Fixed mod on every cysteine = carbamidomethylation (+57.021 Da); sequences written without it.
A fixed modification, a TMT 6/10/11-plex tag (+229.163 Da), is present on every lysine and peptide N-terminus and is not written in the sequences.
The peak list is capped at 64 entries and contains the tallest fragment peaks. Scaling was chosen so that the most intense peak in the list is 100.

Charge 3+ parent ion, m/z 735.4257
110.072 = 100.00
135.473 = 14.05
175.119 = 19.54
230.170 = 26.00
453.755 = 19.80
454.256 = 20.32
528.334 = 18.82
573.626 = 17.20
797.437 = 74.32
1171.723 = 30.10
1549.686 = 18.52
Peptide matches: {"VAQPGDHVAVSGVFLPLLR": "about even"}
Precursor neutral mass: 2203.255 Da
Fragment matches: immonium H at 110.072, b6 at 797.437, y11 at 1171.723, cleaved tag at 230.170, y1 at 175.119, b3 at 528.334

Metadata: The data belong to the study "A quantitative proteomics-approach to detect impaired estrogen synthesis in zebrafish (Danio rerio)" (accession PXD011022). The sample analysed here came from Danio rerio. Sample conditions: material: testis; time: 21 days exposure. Proteins were subjected to digestion with trypsin. The spectra were recorded on Q Exactive.